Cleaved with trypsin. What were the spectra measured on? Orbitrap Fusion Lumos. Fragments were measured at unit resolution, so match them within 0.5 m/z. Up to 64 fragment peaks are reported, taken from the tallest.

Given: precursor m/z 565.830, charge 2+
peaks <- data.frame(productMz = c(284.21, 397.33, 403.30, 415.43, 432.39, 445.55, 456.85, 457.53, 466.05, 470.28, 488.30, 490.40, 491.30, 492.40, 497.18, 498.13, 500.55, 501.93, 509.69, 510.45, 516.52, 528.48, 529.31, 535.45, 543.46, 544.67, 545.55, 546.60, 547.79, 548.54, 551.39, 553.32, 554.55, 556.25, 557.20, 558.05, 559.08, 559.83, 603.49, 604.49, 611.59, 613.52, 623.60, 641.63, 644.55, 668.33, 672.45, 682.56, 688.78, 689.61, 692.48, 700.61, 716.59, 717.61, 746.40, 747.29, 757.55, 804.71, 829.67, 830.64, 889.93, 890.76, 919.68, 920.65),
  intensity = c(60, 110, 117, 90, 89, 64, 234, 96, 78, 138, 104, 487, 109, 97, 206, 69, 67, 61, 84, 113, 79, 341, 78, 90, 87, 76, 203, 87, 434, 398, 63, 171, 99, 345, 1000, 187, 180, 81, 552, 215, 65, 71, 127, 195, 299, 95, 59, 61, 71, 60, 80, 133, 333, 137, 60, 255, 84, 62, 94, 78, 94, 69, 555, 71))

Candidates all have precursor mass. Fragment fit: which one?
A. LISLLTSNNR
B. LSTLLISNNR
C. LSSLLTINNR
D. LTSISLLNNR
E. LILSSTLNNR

B fits best. Matches among the b and y ions: 4 for A, 10 for B, 4 for C, 7 for D and 3 for E.

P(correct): 99%
Annotated peaks: 557.20 -> p-H2O++; 603.49 -> y(5)+; 490.40 -> y(4)+; 528.48 -> b(5)+; 716.59 -> y(6)+; 604.49 -> y(5)+ M+1; 641.63 -> b(6)+; 717.61 -> y(6)+ M+1; 700.61 -> a(7)+; 623.60 -> b(6)-H2O+; 403.30 -> y(3)+; 510.45 -> b(5)-H2O+; 397.33 -> b(4)-H2O+; 491.30 -> y(4)+ M+1; 829.67 -> y(7)+; 415.43 -> b(4)+; 466.05 -> y(8)++; 529.31 -> b(5)+ M+1; 613.52 -> a(6)+; 284.21 -> b(3)-H2O+